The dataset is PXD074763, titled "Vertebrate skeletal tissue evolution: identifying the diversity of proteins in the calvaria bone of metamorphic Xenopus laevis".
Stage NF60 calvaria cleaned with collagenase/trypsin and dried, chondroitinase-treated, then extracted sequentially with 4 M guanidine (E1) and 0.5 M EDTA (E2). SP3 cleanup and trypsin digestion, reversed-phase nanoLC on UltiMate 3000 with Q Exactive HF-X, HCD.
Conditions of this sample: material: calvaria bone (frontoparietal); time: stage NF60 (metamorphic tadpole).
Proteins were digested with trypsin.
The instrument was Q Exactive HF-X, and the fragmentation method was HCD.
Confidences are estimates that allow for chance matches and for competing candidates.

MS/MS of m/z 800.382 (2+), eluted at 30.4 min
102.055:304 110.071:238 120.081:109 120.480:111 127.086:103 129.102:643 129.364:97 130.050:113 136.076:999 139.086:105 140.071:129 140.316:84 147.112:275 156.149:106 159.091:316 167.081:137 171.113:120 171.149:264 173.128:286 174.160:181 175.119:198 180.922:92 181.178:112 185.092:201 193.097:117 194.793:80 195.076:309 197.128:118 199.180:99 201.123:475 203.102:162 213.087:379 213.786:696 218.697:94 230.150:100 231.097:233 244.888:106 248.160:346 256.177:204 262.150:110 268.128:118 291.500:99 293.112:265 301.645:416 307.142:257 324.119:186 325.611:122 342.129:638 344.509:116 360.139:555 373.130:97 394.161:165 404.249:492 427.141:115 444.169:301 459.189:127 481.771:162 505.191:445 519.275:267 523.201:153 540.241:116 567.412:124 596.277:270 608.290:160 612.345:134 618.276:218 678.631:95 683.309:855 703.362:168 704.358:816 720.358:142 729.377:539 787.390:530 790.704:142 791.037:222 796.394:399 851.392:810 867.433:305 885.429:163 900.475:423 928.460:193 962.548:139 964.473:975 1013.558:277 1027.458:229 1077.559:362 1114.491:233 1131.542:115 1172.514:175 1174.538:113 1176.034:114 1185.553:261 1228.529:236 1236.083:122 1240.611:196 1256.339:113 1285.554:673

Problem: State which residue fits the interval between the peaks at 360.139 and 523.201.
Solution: Here the gap is 163.062, a match for tyrosine (Y) with its residue mass of 163.063.

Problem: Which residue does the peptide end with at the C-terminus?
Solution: Lysine, K.

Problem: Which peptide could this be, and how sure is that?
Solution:
* ETEYLIM[Oxidation]GQDGVTK (confidence 99%)

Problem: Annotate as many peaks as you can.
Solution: 136.08 immonium Y; 964.47 y9; 704.36 y7; 851.39 y8; 129.10 y1-H2O; 342.13 b3-H2O; 360.14 b3; 787.39 y8-CH4SO; 404.25 y4; 505.19 b4-H2O; 900.48 y9-CH4SO; 213.09 b2-H2O; 1077.56 y10; 248.16 y2; 102.06 a1; 1013.56 y10-CH4SO; 147.11 y1; 519.28 y5; 231.10 b2; 618.28 b5-H2O; 1240.61 y11; 394.16 TEY internal; 203.10 a2; 523.20 b4; 230.15 y2-H2O

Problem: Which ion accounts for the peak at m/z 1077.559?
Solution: m/z 1077.559, ion y10, the last 10 residues (LIMGQDGVTK), charge 1+.

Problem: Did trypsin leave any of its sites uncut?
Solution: Missed cleavages: none.

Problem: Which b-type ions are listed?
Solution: b2, b3 and b4.